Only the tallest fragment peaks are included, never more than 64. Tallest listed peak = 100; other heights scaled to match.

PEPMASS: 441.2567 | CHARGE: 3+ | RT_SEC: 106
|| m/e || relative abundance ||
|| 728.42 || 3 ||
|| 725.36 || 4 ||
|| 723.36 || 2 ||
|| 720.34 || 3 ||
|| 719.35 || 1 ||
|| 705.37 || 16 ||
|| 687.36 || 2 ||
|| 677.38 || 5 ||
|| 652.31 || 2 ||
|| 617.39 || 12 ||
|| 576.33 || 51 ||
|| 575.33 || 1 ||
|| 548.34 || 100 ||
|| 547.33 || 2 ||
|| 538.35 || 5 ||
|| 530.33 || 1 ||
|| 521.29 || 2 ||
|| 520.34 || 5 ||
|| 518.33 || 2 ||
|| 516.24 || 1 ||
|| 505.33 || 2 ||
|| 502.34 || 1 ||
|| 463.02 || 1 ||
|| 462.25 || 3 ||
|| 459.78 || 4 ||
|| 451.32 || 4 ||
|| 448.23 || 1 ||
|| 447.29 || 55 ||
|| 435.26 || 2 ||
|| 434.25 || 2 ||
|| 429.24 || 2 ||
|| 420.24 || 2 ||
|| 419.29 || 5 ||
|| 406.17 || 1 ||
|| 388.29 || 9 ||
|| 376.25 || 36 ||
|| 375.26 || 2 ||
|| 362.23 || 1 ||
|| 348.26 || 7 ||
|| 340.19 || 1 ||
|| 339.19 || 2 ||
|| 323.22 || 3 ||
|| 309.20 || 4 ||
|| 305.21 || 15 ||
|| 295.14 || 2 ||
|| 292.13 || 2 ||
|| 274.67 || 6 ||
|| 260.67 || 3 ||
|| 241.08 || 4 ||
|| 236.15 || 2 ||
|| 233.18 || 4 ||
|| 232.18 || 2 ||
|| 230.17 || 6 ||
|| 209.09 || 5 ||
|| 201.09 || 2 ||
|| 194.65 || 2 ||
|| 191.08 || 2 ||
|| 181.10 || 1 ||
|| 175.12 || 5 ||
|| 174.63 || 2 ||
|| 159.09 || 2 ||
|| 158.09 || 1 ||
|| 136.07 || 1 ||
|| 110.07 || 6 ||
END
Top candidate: [TMTpro]-AAEEPS[Dehydrated]K[TMTpro]
Match confidence: 90%
PTMs: a TMTpro tag on the N-terminus, dehydration on S6 and a TMTpro tag on K7
Precursor error: -3.9 ppm
Bond coverage: 6 of 6
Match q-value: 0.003
From protein: Myristoylated alanine-rich C-kinase substrate (MARCKS, P29966)
Protein positions: 257-263
Order not shown by the fragments: none
Peak annotations: 201.09: internal-AE, 260.67: y2++, 305.21: tag ion, 309.20: y3++, 348.26: a1, 376.25: b1, 419.29: a2, 435.26: prec-H2O+++, 447.29: b2, 451.32: y1, 502.34: y2-H2O, 520.34: y2, 548.34: a3, 576.33: b3, 617.39: y3, 677.38: a4, 687.36: b4-H2O, 705.37: b4, 728.42: y4-H2O

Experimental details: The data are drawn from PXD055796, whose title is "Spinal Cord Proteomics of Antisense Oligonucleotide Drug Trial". Sample: Homo sapiens. Experimental condition: run type: fraction series; material: spinal cord tissue; extract: high-pH reversed-phase peptide fraction; fraction: 55. Enzyme used for proteolysis: trypsin. Spectra were recorded on Orbitrap Astral using HCD fragmentation.